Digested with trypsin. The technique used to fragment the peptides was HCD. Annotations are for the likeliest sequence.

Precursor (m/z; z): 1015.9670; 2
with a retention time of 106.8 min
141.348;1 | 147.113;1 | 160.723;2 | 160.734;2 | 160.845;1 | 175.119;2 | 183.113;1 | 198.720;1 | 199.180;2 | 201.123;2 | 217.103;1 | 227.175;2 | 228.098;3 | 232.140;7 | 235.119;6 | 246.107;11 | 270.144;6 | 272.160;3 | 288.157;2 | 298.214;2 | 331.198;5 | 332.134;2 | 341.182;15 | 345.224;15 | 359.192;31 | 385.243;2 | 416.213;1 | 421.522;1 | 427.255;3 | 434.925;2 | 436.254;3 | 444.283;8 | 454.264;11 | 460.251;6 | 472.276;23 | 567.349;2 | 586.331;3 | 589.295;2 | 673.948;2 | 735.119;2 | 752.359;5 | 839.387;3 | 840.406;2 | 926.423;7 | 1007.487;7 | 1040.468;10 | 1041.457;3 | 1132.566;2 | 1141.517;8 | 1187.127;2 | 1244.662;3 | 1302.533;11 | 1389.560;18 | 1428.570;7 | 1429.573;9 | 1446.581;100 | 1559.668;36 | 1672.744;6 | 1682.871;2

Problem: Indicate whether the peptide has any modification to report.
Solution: Yes (carbamidomethylation on C9 and deamidation on N11).

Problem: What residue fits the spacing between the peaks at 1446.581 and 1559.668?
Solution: A gap of 113.087 fits leucine or isoleucine (L/I), residue mass 113.084.

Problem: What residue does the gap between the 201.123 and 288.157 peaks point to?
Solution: Delta = 87.034; match: serine (S) (residue mass 87.032).

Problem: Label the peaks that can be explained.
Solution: 175.119 -> y1, 232.140 -> y2, 345.224 -> y3, 460.251 -> y4, 589.295 -> y5, 752.359 -> y6, 839.387 -> y7, 926.423 -> y8, 1041.457 -> y9, 1302.533 -> y11, 1389.560 -> y12, 1446.581 -> y13, 1559.668 -> y14, 1672.744 -> y15, 201.123 -> b2, 288.157 -> b3, 359.192 -> b4, 472.276 -> b5, 1428.570 -> y13-H2O, 183.113 -> b2-H2O, 270.144 -> b3-H2O, 341.182 -> b4-H2O, 454.264 -> b5-H2O, 567.349 -> b6-H2O, 331.198 -> a4, 444.283 -> a5, 199.180 -> internal LI-CO, 227.175 -> internal LI, 228.098 -> internal SSA-H2O, 246.107 -> internal SSA, 272.160 -> internal SAL, 298.214 -> internal ALI, 385.243 -> internal SALI, 1429.573 -> y13-H2O isotope

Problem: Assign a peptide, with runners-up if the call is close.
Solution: ISSALIGSC[Carbamidomethyl]TN[Deamidated]SSYEDIGR [highly likely]